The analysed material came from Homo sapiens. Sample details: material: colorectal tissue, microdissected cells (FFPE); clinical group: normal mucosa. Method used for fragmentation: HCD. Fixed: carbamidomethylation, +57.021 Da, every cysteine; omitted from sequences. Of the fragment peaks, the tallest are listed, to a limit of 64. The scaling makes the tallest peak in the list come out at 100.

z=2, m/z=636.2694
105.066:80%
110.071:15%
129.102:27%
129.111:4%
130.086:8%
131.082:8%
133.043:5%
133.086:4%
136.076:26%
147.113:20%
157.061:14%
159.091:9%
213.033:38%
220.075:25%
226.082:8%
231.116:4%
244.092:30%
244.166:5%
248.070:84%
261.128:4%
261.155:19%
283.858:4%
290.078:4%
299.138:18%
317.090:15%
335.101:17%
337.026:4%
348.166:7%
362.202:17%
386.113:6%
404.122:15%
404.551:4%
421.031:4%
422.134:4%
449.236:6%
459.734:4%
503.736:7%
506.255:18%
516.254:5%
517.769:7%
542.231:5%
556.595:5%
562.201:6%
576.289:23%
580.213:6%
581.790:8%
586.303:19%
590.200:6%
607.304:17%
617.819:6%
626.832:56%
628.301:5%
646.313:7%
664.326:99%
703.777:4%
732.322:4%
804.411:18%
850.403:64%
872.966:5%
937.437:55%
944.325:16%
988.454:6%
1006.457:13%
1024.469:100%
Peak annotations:
y1 +K: 147.11
y2 +N: 261.16
y3 +T: 362.20
y4 +S: 449.24
y5 +G: 506.26
y6 +T: 607.30
y7 +G: 664.33
y8 +W: 850.40
y9 +S: 937.44
y10 +S: 1024.47
b2 +SC: 248.07
b3 +S: 335.10
b4 +S: 422.13
y1-H2O: 129.10
y1-NH3: 130.09
y7-H2O: 646.31
y10-H2O: 1006.46
y10-H2O++: 503.74
b3-H2O: 317.09
b4-H2O: 404.12
b5-H2O: 590.20
a2: 220.08
imm. C(cam): 133.04
imm. W: 159.09
Rank 1: SCSSWGTGSTNK, high, 99%
Elemental formula: C50H78N16O21S
Calculated monoisotopic mass: 1270.5248 Da
Explained intensity: 57%
Cleavages seen: 10 of 11
From protein: Ubiquitin-like modifier-activating enzyme 6 (UBA6, A0AVT1)
Taxon: Homo sapiens